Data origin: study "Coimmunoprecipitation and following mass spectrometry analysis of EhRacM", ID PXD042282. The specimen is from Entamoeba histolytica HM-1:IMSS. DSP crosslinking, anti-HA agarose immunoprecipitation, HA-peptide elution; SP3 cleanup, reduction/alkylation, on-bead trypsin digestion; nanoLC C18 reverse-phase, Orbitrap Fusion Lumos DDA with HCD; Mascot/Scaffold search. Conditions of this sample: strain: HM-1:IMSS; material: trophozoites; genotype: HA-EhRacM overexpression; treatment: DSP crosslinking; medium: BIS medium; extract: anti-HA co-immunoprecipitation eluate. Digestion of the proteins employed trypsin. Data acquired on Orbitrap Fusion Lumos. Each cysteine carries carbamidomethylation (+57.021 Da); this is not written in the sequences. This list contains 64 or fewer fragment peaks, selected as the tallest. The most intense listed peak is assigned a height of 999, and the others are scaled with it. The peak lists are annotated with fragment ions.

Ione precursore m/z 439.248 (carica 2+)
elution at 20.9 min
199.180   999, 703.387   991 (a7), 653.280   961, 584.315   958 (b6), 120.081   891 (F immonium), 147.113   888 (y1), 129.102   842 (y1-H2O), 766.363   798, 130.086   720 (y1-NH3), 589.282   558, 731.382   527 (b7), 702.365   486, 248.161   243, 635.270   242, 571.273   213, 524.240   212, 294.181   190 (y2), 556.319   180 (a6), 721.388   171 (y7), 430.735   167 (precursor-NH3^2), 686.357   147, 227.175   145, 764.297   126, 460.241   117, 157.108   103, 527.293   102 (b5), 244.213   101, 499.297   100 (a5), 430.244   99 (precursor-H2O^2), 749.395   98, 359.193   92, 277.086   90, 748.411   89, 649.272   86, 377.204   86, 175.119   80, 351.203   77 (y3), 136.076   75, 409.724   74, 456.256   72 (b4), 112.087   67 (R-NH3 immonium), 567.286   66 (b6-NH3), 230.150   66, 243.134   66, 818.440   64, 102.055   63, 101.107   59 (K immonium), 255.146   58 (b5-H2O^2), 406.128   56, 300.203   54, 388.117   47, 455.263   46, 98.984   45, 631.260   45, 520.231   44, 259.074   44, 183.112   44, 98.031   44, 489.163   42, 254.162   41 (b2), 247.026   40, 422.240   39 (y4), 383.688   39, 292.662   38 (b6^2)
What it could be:
- RPTTAGFK (confident)
Modifications: none | Bond coverage: 6 of 7 | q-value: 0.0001 | From protein: Unconventional myosin IB (EHI_110810, C4LUC7) | Protein positions: 574-581 | Observed mass: 876.481 Da | Order not fixed by the main ion series: none
Another precursor seems to contribute: IIEM[Oxidation]ETK, 2+, precursor 440.23. Ions: b2 227.175, y2 248.161, y3 377.204, y4 524.240, y5 653.280, y6 766.363